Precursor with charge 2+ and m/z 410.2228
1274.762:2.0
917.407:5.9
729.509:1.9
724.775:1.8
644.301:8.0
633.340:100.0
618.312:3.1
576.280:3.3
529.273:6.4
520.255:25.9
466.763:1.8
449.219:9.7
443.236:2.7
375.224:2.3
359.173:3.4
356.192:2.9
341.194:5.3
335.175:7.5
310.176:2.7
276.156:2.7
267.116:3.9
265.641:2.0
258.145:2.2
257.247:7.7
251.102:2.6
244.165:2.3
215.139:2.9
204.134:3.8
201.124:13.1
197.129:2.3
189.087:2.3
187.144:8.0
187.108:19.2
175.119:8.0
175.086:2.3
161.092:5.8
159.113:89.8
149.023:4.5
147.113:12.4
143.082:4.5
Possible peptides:
1. SVLANGMK	0.99
PTMs: none
Chemical formula: C34H62N10O11S
Error: -1.2 ppm
Matched intensity: 67%
Bond coverage: 5 of 7
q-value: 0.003
Source protein: Probable arginine--tRNA ligase, mitochondrial (Rars2, Q3U186)
Precursor neutral mass: 818.431 Da
Order taken from the database: S1-V2, G6-M7
Fragment matches:
* 147.113 = y1
* 159.113 = a2
* 187.108 = b2
* 335.175 = y3
* 356.192 = int. LANG
* 449.219 = y4
* 520.255 = y5
* 633.340 = y6

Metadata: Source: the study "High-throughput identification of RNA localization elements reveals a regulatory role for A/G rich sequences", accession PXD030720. Sampled organism(s): Mus musculus. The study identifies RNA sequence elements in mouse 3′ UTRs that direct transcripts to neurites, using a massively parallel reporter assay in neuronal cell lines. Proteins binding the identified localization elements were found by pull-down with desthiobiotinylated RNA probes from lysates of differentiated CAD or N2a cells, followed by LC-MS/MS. Experimental condition: material: RNA pull-down eluate from differentiated neuronal cell lysate; extract: desthiobiotinylated RNA affinity purification. Protease: trypsin. The spectra were recorded on Q Exactive HF. Peaks come from MaxQuant's processed lists, in which most multiply charged fragments are given as 1+.